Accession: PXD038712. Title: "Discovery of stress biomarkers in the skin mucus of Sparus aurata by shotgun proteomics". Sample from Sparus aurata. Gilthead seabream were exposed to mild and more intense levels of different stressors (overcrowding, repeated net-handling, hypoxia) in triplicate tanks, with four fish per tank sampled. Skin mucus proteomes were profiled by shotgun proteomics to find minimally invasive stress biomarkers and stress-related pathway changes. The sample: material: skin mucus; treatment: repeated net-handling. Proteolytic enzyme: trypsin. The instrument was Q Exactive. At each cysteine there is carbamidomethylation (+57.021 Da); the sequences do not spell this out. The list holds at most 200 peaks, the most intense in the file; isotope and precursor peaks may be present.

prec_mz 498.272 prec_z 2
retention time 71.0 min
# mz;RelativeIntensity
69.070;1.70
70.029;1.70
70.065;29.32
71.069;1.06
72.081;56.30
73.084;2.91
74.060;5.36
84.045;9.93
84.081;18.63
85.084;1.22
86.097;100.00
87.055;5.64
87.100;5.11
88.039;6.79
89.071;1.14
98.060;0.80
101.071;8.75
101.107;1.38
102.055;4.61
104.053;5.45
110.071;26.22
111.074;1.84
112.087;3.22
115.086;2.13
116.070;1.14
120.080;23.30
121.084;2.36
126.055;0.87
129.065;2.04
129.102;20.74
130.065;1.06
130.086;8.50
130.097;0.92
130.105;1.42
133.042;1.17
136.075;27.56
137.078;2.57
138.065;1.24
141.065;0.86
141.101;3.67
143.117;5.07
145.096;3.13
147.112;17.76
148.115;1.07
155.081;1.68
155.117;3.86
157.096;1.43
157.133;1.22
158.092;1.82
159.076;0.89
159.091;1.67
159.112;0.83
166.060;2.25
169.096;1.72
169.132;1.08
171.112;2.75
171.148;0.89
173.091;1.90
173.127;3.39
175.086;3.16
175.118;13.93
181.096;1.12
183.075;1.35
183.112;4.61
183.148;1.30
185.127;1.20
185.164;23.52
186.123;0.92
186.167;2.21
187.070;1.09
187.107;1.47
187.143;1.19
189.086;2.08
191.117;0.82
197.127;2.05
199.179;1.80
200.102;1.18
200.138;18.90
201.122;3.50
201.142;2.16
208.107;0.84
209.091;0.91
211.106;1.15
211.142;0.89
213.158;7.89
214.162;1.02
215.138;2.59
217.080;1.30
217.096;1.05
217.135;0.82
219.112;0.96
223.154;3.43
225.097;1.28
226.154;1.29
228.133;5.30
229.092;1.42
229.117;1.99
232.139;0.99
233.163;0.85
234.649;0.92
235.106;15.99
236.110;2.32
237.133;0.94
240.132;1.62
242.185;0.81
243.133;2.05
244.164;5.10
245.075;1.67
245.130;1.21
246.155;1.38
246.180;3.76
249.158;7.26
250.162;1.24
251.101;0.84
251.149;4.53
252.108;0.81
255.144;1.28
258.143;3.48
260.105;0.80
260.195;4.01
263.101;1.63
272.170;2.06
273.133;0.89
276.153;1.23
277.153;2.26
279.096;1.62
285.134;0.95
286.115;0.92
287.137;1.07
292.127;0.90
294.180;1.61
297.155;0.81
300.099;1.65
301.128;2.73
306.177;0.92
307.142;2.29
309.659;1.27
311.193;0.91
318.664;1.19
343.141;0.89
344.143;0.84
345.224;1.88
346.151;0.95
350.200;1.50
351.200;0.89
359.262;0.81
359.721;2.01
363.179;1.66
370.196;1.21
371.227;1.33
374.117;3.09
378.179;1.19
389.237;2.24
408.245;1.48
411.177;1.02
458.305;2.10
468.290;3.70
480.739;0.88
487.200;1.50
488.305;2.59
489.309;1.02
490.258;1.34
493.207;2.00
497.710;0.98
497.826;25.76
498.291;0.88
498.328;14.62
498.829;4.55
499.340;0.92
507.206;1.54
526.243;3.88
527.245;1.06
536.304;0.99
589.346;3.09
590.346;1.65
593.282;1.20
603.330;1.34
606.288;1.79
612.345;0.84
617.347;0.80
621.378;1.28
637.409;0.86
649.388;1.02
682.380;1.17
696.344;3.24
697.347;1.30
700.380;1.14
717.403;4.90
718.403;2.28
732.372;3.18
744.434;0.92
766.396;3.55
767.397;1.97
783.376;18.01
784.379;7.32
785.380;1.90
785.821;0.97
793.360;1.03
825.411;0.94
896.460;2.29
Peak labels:
- immonium V, 72.081
- immonium V isotope, 73.084
- immonium L/I, 86.097
- immonium L/I isotope, 87.100
- immonium M, 104.053
- immonium R-NH3, 112.087
- immonium Y, 136.075
- immonium Y isotope, 137.078
- y1-NH3, 158.092
- y1, 175.118
- a2, 185.164
- a2 isotope, 186.167
- b2, 213.158
- b2 isotope, 214.162
- y2, 232.139
- internal LSG-H2O, 240.132
- internal LSG, 258.143
- y3-NH3, 346.151
- y3, 363.179
- internal LSGL, 371.227
- y4, 526.243
- y4 isotope, 527.245
- y6, 696.344
- y6 isotope, 697.347
- y7, 783.376
- y7 isotope, 784.379
- y7 2nd isotope, 785.380
- y8, 896.460
Assignment: VLSGLYMGR
Reliability: 0.99
PTMs: none; Formula: C44H74N12O12S; Theoretical neutral mass: 994.5270 Da; Matched intensity: 36%; Backbone bonds with an ion: 7 of 8; Protein match: GCN1 activator of EIF2AK4 (GCN1, A0A671VTA2); Protein's organism: Sparus aurata; Observed mass: 994.529 Da; Stretches of unproven order: G4-L5